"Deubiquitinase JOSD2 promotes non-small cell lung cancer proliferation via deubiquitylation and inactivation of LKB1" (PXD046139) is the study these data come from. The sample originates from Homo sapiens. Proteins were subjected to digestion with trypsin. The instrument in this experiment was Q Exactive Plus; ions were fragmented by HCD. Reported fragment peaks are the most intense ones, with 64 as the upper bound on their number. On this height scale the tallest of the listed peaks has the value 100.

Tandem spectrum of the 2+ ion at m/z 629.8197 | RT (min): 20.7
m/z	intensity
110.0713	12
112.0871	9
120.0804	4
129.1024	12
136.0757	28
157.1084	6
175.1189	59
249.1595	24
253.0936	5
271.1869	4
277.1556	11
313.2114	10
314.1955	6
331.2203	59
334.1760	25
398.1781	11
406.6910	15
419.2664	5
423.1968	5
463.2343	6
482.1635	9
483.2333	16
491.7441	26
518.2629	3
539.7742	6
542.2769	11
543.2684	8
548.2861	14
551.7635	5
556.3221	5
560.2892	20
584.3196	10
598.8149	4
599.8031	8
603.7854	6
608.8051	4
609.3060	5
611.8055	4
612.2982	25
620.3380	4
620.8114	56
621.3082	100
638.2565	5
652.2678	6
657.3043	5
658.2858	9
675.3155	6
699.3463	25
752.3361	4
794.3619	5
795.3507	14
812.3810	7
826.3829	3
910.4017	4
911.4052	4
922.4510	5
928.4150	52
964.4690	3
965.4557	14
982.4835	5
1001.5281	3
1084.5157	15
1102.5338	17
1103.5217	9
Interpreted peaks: y1 (175.1189); y2 (331.2203); y4 (560.2892); y5 (675.3155); y6 (812.3810); y6^2+ (406.6910); y7^2+ (463.2343); y8 (982.4835); y8^2+ (491.7441); y9^2+ (548.2861); b2 (277.1556); b3 (334.1760); b5 (584.3196); b6 (699.3463); b8 (928.4150); b9 (1084.5157); y1-18 (157.1084); y2-18 (313.2114); y2-17 (314.1955); y4-18 (542.2769); y4-17 (543.2684); y5-18 (657.3043); y5-17 (658.2858); y6-18 (794.3619); y6-17 (795.3507); y6-17^2+ (398.1781); y8-18 (964.4690); y8-17 (965.4557); y8-17^2+ (483.2333); y9-17^2+ (539.7742); b8-18 (910.4017); a2 (249.1595); a5 (556.3221); prec-18^2+ (620.8114); prec-17^2+ (621.3082); int HD (253.0936); int GLHD (423.1968); int HDND (482.1635); imm. H (110.0713); imm. R-17 (112.0871); imm. Y (136.0757); b8-18 iso1 (911.4052)
Proposed sequence: YLGLHDNDRR
ID confidence: 0.99
Precursor error: +2.7 ppm | Explained intensity: 84% | Backbone bonds with an ion: 8 of 9 | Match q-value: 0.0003 | Specificity: one end was not made by the enzyme | Order not shown by the fragments: N7-D8